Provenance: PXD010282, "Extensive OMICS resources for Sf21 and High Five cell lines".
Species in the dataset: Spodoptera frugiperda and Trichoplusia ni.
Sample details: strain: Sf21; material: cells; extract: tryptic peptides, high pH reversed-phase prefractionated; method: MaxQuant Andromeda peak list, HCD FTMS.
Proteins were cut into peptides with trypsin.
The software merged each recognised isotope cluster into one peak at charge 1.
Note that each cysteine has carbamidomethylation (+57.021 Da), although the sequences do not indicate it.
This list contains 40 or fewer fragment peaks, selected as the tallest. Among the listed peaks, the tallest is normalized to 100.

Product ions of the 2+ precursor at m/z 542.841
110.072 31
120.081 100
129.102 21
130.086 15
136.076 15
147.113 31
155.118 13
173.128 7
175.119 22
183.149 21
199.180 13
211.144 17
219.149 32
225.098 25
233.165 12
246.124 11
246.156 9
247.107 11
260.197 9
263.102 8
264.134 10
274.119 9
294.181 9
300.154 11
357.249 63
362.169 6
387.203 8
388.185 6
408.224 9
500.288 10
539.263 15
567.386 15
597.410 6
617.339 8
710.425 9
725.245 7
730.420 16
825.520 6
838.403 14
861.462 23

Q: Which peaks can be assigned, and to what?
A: 147.113 -> y1, 260.197 -> y2, 357.249 -> y3, 567.386 -> y5, 129.102 -> y1-H2O, 130.086 -> y1-NH3, 274.119 -> b2-H2O, 387.203 -> b3-H2O, 388.185 -> b3-NH3, 500.288 -> b4-H2O, 710.425 -> b6-H2O, 264.134 -> a2, 136.076 -> imm. Y

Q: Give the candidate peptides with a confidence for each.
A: {"QYLLPIPLK": "99%"}

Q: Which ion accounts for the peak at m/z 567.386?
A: The ion y5 gives the peak at m/z 567.386; it corresponds to the last 5 residues (PIPLK), charge 1+.